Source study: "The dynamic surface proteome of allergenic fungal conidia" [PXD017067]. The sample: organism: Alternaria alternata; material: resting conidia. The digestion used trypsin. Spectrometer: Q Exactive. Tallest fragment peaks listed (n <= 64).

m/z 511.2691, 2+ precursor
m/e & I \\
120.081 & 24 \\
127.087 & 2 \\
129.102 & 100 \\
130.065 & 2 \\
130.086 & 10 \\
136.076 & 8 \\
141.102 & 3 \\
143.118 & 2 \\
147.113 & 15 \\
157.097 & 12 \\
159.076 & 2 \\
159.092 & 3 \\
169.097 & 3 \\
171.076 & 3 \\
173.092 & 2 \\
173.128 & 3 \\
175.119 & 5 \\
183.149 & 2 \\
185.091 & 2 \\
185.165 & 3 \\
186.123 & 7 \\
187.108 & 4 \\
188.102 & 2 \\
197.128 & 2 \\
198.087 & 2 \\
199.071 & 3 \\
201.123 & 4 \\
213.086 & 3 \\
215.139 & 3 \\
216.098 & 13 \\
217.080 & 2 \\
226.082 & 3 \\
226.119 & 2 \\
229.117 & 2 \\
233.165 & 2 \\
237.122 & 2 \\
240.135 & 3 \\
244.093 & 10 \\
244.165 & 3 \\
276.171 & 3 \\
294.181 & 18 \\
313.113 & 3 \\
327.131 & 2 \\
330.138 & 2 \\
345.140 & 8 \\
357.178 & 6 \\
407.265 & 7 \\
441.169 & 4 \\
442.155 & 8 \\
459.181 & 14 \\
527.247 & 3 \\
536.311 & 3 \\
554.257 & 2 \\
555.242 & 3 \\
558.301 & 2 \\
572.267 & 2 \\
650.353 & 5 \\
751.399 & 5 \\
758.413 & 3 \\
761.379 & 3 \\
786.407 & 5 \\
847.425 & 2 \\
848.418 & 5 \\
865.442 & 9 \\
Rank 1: GVNTNEIFK (confidence 0.99)
Modifications: none
Elemental formula: C45H72N12O15
Monoisotopic mass: 1020.5240 Da
Cleavages seen: 7 of 8
Neutral mass: 1020.524 Da
Ion assignments:
ion	m/z
immonium F	120.08
a2	129.10
y1-NH3	130.09
y1	147.11
b2	157.10
NT-CO internal	188.10
NT-H2O internal	198.09
NT internal	216.10
NE-H2O internal	226.08
NE internal	244.09
y2-H2O	276.17
y2	294.18
TNE-H2O internal	327.13
TNE internal	345.14
NEI internal	357.18
y3	407.27
NTNE internal	459.18
y4	536.31
y5	650.35
y6	751.40
y7-H2O	847.43
y7-NH3	848.42
y7	865.44